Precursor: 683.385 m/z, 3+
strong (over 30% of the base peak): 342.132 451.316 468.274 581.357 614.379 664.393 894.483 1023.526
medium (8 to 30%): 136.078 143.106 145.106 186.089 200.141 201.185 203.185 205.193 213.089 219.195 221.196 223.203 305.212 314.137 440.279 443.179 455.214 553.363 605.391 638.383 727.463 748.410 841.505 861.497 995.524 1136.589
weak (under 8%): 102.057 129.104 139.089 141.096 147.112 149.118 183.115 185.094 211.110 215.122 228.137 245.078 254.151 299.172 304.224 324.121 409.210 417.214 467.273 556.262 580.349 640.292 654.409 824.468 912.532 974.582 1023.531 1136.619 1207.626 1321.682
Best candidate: (+304.21)-YITPDELANLYK(+304.21)
Conf.: 99%
Molecular formula: C81[13C]14H150N20[15N]2O27; Matched intensity: 50%; From protein: phosphopyruvate hydratase (ENO1, A0ABI8AHC4); Species: Felis catus; Residues the ladder does not order: T3-D5
Fragment assignments:
- y1, 451.316
- y2, 614.379
- y3, 727.463
- y4, 841.505
- b1, 468.274
- b2, 581.357
- b5, 894.483
- b6, 1023.531
- b7, 1136.619
- b9, 1321.682
- b3-H2O, 664.393
- a1, 440.279
- a2, 553.363
- a3, 654.409
- a6, 995.524
- int DE, 245.078
- int LAN, 299.172
- int PDEL, 455.214
- int PDELAN, 640.292
- intact tag, 305.212
Further peaks fit a co-eluting peptide: (+304.21)-SGLGELILPENEPGSSIMPGK(+304.21), 4+, precursor 684.13. Ions: y3 605.391, b5 748.410, b6 861.497, b7 974.582

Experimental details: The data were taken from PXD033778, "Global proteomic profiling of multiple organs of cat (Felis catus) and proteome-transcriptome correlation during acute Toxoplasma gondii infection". The sample is from Felis catus. Sample details: time: 7 days post-infection. Digest: trypsin. The mass spectrometer was TripleTOF 5600.